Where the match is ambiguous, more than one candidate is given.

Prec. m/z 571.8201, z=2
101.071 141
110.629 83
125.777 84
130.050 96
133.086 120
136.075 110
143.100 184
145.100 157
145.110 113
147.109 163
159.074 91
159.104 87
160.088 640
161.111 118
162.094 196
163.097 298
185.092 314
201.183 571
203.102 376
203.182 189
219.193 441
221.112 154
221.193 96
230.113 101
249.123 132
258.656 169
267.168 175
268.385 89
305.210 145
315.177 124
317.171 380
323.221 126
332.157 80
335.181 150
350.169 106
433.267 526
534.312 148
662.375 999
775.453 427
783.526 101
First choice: [iTRAQ8plex]-QTQIFTT [0.95]
Chemical formula: C44[13C]7H83N12[15N]O16; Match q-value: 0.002; Cleavage: one end was not made by the enzyme; Order taken from the database: none
Marked peaks:
101.071 141 imm Q
110.629 83 ?
125.777 84 ?
130.050 96 ?
133.086 120 ?
136.075 110 ?
143.100 184 ?
145.100 157 ?
145.110 113 ?
147.109 163 ?
159.074 91 ?
159.104 87 ?
160.088 640 ?
161.111 118 ?
162.094 196 ?
163.097 298 ?
185.092 314 ?
201.183 571 ?
203.102 376 y2-H2O
203.182 189 ?
219.193 441 ?
221.112 154 y2
221.193 96 ?
230.113 101 ?
249.123 132 ?
258.656 169 ?
267.168 175 ?
268.385 89 ?
305.210 145 whole tag
315.177 124 ?
317.171 380 ?
323.221 126 ?
332.157 80 ?
335.181 150 ?
350.169 106 y3-H2O
433.267 526 b1
534.312 148 b2
662.375 999 b3
775.453 427 b4
783.526 101 ?

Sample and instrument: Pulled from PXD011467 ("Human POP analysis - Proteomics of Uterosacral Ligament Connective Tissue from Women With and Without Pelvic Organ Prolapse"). This sample is of Homo sapiens origin. Recorded for this sample: material: uterosacral ligament connective tissue. Proteins were proteolysed with trypsin. Instrument for these spectra: Q Exactive.